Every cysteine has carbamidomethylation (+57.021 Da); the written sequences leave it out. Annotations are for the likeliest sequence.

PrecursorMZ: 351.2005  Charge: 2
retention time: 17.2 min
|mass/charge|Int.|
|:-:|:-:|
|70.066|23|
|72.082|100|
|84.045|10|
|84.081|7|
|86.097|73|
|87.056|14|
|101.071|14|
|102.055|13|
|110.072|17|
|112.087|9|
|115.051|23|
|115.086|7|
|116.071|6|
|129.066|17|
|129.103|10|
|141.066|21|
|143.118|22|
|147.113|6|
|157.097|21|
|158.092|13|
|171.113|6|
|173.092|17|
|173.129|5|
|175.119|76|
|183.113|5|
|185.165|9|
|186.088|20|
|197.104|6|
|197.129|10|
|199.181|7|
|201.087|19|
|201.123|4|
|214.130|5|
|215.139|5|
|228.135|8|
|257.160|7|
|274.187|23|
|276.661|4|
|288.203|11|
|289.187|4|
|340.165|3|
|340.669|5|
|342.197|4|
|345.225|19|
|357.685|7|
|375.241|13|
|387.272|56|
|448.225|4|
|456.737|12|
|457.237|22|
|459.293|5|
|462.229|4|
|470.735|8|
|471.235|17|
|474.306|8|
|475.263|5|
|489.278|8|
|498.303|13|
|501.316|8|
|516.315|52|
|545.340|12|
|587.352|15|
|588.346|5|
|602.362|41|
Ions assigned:
72.082	immonium V
84.045	immonium E-H2O
86.097	immonium L/I
87.056	a2
101.071	internal GA-CO
102.055	immonium E
112.087	immonium R-NH3
115.051	b2
129.066	internal GA
158.092	a3
173.092	internal AE-CO
175.119	y1
186.088	b3
201.087	internal AE
257.160	y2-NH3
274.187	y2
342.197	precursor-H2O(2+)
387.272	y3
498.303	y4-H2O
516.315	y4
587.352	y5
ID: GGAELVR
Assignment confidence: firm, 99%
Modified residues: none
Calculated mass: 700.3868 Da
Precursor mass error: -0.5 ppm
Intensity explained: 58%
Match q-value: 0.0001
From protein: Transport associated protein (FRAAL6074, Q0RCX6)
Residues: 109-115
Organism: Frankia alni
Observed mass: 700.386 Da

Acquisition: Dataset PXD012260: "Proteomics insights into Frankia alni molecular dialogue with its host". Biological source: Frankia alni ACN14a. Sample conditions: strain: ACN14a. Protein digestion was performed with trypsin. The measurements were made on Q Exactive.